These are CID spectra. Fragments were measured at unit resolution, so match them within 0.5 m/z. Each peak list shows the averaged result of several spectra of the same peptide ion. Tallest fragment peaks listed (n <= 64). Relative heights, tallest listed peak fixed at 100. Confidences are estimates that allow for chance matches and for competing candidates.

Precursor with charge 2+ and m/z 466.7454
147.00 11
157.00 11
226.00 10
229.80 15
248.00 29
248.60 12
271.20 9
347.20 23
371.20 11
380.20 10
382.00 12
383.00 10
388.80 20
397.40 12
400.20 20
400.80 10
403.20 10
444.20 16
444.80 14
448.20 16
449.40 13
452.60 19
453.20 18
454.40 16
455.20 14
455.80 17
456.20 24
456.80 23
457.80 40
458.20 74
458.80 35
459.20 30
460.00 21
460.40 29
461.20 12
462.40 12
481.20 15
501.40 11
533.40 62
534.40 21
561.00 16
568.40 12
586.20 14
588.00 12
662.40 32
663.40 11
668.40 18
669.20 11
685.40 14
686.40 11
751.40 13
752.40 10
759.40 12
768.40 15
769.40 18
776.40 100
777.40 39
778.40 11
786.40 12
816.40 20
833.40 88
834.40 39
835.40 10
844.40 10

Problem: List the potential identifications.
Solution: VGNEWVTK
Est. probability: 99%

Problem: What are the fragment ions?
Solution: 776.40 (y6), 833.40 (y7), 458.20 (prec-H2O++), 533.40 (y4), 777.40 (y6 iso1), 834.40 (y7 iso1), 662.40 (y5), 347.20 (y3), 534.40 (y4 iso1), 400.20 (b4), 816.40 (y7-NH3), 388.80 (y6++), 769.40 (b7-NH3), 768.40 (b7-H2O), 685.40 (b6), 586.20 (b5), 759.40 (y6-NH3), 786.40 (b7), 157.00 (b2), 147.00 (y1), 663.40 (y5 iso1), 271.20 (b3)

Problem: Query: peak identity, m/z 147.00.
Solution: The peak at m/z 147.00 comes from y1, that is, the last residue (K), charge 1+.

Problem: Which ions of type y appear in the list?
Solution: y1, y3, y4, y5, y6 and y7.

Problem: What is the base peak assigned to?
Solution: Peak m/z 776.40 -> y6: the last 6 residues (NEWVTK), charge 1+.